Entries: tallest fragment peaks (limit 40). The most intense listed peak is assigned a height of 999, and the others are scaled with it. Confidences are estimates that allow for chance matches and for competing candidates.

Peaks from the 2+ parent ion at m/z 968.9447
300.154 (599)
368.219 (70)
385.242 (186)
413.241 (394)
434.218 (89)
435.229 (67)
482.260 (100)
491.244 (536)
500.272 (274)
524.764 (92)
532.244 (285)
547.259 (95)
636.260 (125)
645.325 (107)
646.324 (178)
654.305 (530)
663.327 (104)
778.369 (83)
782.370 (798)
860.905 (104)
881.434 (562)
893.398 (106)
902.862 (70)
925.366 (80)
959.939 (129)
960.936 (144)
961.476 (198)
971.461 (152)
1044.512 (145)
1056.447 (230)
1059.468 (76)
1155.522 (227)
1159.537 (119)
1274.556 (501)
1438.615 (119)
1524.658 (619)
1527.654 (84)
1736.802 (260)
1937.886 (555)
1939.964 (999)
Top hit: AEVISYDDYVQYGSEAK (very high, 99%)
Molecular formula: C86H125N19O32
Calculated mass: 1935.8738 Da
Precursor mass error: +0.5 ppm
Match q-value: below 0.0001
Source protein: Ribosome-binding ATPase YchF (ychF, A5FH20)
Neutral mass: 1935.875 Da
Stretches of unproven order: A1-E2, S14-K17
Peak annotations: y7 at 782.370; y13 at 1524.658; b3 at 300.154; y8 at 881.434; y5 at 491.244; y6 at 654.305; y11 at 1274.556; b4 at 413.241; b5 at 500.272; y15 at 1736.802; b9 at 1056.447; b10 at 1155.522; a4 at 385.242; y9 at 1044.512; precursor-H2O++ at 959.939; y10 at 1159.537; b6-H2O at 645.325; b8 at 893.398; b6 at 663.327; b5-H2O at 482.260; y4 at 434.218; b7 at 778.369

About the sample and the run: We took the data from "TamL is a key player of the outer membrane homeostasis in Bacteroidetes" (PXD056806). The sample was obtained from Flavobacterium johnsoniae. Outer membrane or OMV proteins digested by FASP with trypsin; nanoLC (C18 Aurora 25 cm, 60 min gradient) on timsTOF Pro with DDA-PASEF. Sample details: medium: CYE medium. The proteins underwent trypsin digestion. The instrument was timsTOF Pro.